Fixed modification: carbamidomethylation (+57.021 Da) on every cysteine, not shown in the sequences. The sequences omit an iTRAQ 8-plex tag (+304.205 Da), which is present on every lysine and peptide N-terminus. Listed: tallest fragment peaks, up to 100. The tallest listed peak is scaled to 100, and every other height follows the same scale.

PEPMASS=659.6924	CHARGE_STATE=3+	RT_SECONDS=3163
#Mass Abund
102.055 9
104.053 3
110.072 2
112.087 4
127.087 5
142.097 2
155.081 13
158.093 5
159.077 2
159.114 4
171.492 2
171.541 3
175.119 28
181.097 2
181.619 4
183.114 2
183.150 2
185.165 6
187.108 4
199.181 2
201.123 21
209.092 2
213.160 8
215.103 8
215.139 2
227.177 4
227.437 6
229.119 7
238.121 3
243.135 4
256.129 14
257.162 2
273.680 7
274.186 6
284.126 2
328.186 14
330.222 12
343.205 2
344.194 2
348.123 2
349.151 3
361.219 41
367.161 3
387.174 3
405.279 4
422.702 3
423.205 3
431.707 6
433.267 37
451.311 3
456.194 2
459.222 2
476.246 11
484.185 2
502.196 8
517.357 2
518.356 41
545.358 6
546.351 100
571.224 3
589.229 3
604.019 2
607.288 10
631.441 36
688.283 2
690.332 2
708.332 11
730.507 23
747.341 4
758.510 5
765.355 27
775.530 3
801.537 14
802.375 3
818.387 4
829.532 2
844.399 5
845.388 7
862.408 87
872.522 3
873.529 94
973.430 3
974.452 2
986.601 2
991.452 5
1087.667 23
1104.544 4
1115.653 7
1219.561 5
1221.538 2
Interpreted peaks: no assignments
Leading candidate: none found

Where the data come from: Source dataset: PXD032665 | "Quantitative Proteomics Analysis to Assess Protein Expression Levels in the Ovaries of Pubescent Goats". Origin (species): Capra hircus. Sample details: strain: Anhui white goat; material: ovary; itraq mix: prepubertal and pubertal ovaries. Enzymatic digestion was performed using trypsin. Spectra were acquired on Q Exactive HF.